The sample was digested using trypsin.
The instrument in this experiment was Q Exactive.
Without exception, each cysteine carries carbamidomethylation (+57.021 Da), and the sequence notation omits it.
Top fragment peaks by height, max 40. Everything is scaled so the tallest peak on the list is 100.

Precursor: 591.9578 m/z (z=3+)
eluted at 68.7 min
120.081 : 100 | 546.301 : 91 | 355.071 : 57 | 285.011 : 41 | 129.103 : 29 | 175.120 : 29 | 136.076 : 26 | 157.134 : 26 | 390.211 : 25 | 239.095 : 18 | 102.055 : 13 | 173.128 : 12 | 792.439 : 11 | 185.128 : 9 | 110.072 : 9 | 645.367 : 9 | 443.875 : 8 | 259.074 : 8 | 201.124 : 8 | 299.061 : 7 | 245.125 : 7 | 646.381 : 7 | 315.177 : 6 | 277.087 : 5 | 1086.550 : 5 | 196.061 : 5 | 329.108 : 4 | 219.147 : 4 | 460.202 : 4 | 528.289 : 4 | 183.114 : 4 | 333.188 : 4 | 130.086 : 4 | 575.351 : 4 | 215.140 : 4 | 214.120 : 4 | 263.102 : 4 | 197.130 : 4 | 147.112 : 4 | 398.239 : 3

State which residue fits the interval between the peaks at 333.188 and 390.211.
The two peaks differ by 57.023; this matches glycine (G), residue mass 57.021.

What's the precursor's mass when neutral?
The value is 1772.852 Da, the product of (m/z − 1.00728) and 3.

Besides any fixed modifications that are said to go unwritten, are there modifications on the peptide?
Yes, report oxidation on M9.

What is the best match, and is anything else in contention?
ISGSDFVEM[Oxidation]FVGVGASR
Conf.: 99%

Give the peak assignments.
imm. E (102.055), imm. F (120.081), a2 (173.128), y1 (175.120), b2-H2O (183.114), b2 (201.124), internal-GVG (214.120), y2-NH3 (245.125), internal-EM[Oxidation]-H2O (259.074), internal-DF (263.102), internal-EM[Oxidation] (277.087), y3-H2O (315.177), y3 (333.188), y4 (390.211), b5 (460.202), y6-H2O (528.289), y6 (546.301), y7 (645.367), y8 (792.439)